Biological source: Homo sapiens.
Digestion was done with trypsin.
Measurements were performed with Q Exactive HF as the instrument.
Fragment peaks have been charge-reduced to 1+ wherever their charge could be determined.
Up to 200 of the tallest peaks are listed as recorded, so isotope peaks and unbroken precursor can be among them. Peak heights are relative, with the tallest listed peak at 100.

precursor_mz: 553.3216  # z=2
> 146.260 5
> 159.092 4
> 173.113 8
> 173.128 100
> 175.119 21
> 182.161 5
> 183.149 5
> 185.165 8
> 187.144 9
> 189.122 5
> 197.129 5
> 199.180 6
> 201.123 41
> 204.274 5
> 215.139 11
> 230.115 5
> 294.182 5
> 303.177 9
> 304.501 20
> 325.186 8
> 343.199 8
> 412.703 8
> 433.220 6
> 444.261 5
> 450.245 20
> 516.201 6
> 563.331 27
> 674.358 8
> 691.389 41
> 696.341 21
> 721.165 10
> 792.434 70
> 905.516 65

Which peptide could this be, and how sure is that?
SILTQIFGAR, firm

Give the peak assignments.
173.128: a2; 175.119: y1; 187.144: int(LT-CO); 197.129: int(LT-H2O); 201.123: b2; 215.139: int(LT); 230.115: int(TQ); 303.177: y3; 325.186: int(LTQ-H2O); 343.199: int(LTQ); 433.220: y4-NH3; 444.261: y8-H2O²⁺; 450.245: y4; 563.331: y5; 674.358: y6-NH3; 691.389: y6; 792.434: y7; 905.516: y8

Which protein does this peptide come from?
Kinase D-interacting substrate of 220 kDa (KIDINS220, Q9ULH0), residues 417 to 426.